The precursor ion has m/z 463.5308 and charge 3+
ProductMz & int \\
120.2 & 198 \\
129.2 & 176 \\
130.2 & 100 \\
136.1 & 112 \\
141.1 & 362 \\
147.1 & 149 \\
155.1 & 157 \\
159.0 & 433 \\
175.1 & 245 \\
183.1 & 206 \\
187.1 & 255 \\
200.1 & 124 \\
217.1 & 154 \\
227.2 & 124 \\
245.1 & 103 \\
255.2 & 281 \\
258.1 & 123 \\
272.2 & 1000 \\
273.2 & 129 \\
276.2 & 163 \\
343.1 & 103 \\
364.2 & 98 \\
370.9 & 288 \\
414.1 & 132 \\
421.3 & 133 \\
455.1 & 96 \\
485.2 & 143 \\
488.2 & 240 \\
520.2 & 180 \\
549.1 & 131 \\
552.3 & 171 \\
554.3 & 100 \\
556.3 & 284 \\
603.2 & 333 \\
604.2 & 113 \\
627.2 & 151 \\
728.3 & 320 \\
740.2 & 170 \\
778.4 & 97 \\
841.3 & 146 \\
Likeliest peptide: GEVDM(ox)THDSEPR
Match confidence: very high, 99%
Also possible: n/a
Error: +2.3 ppm; Matched intensity: 46%; Bond coverage: 8 of 11; Protein match: Nucleotide triphosphate diphosphatase NUDT15 (Nudt15, Q8BG93); Position in protein: 98-109; Taxon: Mus musculus; Observed mass: 1387.571 Da; Order taken from the database: G1-E2, D4-M5, S9-E10
Identified fragments: 175.1 (y1); 272.2 (y2); 488.2 (y4); 603.2 (y5); 740.2 (y6); 370.9 (y6++); 841.3 (y7); 421.3 (y7++); 552.3 (y9++); 187.1 (b2); 159.0 (a2); 258.1 (a3); 604.2 (y5 13C)

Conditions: The biological material was derived from Mus musculus. Conditions of this sample: material: spinal cord lysate; extract: SDS-PAGE gel slice, in-gel trypsin digest. Acquisition was done on Orbitrap Fusion Lumos. MS2 resolution: low (0.5 m/z tolerance).